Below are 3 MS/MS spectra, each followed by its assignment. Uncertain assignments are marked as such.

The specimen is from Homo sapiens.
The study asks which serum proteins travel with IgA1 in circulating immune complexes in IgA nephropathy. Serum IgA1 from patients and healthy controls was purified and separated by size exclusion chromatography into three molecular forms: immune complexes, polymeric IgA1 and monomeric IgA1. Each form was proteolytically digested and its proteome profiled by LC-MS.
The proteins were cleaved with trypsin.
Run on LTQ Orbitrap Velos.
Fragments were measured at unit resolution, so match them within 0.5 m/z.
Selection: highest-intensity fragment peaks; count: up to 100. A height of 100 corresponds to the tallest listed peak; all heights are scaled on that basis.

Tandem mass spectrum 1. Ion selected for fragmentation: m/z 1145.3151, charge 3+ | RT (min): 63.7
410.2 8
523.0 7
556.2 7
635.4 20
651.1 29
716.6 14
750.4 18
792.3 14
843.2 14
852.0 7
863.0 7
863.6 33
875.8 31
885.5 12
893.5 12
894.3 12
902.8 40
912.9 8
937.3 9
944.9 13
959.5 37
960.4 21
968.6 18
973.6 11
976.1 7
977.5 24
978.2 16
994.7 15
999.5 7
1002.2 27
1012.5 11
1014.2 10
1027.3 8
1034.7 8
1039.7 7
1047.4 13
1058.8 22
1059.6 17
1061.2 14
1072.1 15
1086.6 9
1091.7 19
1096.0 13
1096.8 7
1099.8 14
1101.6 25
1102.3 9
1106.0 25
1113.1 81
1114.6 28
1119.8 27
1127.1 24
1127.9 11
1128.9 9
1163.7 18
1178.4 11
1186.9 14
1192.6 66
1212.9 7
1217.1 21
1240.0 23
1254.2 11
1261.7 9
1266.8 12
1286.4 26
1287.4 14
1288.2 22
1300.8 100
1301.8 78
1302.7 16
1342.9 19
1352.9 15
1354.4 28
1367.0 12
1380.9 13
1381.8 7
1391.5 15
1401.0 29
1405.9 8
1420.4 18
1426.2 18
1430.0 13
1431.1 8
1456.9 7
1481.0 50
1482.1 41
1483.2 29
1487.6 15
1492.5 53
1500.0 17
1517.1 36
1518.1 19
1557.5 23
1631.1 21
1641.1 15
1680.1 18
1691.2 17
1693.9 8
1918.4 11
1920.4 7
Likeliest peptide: TLADLTLLDSPIKVPLLLSEPIN[+0.9840]IIDALEM[+15.9949]R 95%
Chemical formula: C155H265N35O49S
Calculated mass: 3432.9041 Da
Mass error: +5.6 ppm
Backbone bonds with an ion: 11 of 30
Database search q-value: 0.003
Peak identities:
y5	635.4
y6	750.4
y7	863.6
b17++	902.8
b18++	959.5
y18++	1027.3
y9	1091.7
y22++	1240.0
b24++	1286.4
b25++	1342.9
b26-H2O++	1391.5
b14	1481.0
b14 iso1	1482.1
b28++	1492.5
b16	1691.2

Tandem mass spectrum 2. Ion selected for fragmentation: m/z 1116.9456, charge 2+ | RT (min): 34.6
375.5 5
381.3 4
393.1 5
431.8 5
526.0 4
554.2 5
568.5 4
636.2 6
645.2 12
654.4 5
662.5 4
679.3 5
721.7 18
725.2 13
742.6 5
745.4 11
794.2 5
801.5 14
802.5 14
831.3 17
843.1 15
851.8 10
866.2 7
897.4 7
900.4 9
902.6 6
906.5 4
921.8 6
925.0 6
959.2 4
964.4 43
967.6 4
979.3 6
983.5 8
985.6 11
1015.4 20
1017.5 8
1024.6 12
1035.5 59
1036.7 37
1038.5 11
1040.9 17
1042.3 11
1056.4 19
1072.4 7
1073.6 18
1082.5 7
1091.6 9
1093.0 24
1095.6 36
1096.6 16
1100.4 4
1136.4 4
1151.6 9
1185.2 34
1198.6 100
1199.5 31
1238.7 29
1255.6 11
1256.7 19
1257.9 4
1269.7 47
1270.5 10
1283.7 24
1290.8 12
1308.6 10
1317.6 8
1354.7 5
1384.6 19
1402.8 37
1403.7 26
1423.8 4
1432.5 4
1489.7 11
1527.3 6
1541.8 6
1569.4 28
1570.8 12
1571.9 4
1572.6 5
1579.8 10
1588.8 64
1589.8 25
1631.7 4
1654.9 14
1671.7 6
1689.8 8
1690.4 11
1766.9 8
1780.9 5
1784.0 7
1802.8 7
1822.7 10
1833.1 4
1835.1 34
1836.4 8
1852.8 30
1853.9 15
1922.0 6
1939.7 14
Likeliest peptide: HSGEENFYAYGFSVTYSC[+57.0215]D 99%
Chemical formula: C99H129N23O35S
Calculated mass: 2231.8742 Da
Mass error: +1.1 ppm
Backbone bonds with an ion: 12 of 18
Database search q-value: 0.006
Cleavage: one end was not made by the enzyme
Peak identities:
y3	381.3
b4-H2O	393.1
b6-H2O	636.2
y5	645.2
b6	654.4
b13++	745.4
b7	801.5
y7	831.3
b8	964.4
y9	1035.5
y10	1198.6
y10 iso1	1199.5
b11	1255.6
y11	1269.7
b12-H2O	1384.6
b12	1402.8
b12 iso1	1403.7
y12	1432.5
b13	1489.7
b14-H2O	1570.8
b14-H2O iso1	1571.9
y13	1579.8
b14	1588.8
b14 iso1	1589.8
b15-H2O	1671.7
b15	1689.8
y15	1822.7
b16	1852.8
b16 iso1	1853.9
b17-H2O	1922.0

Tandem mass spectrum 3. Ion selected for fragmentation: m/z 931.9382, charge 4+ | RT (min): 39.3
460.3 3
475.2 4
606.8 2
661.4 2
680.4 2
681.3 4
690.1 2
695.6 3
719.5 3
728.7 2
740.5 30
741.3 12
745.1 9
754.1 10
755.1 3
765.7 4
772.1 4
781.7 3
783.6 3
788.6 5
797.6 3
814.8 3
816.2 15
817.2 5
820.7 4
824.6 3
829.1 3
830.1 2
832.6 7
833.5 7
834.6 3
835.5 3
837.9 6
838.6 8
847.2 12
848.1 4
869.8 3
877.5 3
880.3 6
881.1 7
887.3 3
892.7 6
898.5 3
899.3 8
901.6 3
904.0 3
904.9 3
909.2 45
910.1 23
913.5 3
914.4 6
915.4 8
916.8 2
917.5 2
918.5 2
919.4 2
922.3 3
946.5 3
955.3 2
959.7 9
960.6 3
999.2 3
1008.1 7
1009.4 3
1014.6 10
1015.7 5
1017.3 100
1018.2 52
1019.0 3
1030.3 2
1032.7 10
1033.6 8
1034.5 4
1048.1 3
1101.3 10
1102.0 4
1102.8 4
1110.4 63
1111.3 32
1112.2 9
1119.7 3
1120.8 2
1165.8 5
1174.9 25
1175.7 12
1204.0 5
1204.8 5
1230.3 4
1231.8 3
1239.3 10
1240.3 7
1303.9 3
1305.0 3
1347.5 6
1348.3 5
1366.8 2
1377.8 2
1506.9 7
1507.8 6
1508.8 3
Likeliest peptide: YFAHSILTVSEEEWN[+0.9840]TGETYTC[+57.0215]VVAHEALPNR 65%; YFAHSILTVSEEEWNTGETYTC[+57.0215]VVAHEALPN[+0.9840]R 20%
Peak identities under the best match:
b6	719.5
y19+++	740.5
b13-H2O++	745.1
b13++	754.1
y14++	816.2
b7	832.6
b14++	847.2
y16++	909.2
y17++	959.7
b9-H2O	1014.6
b9-H2O iso1	1015.7
y18++	1017.3
b9	1032.7
b9 iso1	1033.6
y19++	1110.4
y20++	1174.9
y21++	1239.3
b12	1377.8
b13	1506.9
b13 iso1	1507.8